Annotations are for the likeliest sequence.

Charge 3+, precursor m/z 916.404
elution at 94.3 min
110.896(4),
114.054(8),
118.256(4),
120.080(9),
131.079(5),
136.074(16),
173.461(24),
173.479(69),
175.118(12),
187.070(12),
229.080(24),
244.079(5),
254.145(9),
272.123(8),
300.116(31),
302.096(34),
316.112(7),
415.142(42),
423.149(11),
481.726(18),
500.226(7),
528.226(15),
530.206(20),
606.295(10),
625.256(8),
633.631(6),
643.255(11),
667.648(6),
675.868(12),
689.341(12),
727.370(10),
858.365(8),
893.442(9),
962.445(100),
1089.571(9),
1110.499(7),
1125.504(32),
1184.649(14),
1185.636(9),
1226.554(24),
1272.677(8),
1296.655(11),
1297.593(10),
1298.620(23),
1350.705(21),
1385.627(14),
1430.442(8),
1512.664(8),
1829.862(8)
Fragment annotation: 175.118 -> y1 +R, 606.295 -> y5, 962.445 -> y8 +PMQ, 481.726 -> y8 2+, 1125.504 -> y9 +Y, 1226.554 -> y10 +T, 1297.593 -> y11 +A, 1512.664 -> y14 +GAS, 114.054 -> b1 +[Acetyl]-A, 229.080 -> b2 +D, 300.116 -> b3 +A, 415.142 -> b4 +D, 528.226 -> b5 +L, 643.255 -> b6 +D, 272.123 -> a3, 187.070 -> internal DA, 302.096 -> internal DAD, 120.080 -> F immonium, 136.074 -> Y immonium
Sequences that fit:
- [Acetyl]-ADADLDFTTGDAGASATYPMQC[Carbamidomethyl]SALR, 0.99
Modified residues: acetylation on the N-terminus and carbamidomethylation on C22; Elemental formula: C114H175N31O44S2; Intensity explained: 54%; Taxon: Labeo rohita; Neutral mass: 2746.190 Da; Order not shown by the fragments: F7-A12, G13-S15, P19-Q21, C22-L25

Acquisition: This sample is of Labeo rohita origin. Sample conditions: material: intestine tissue; treatment: vehicle (PBS injection); time: 48 hours post infection. The protease used was trypsin. Acquisition: HCD on Orbitrap Fusion.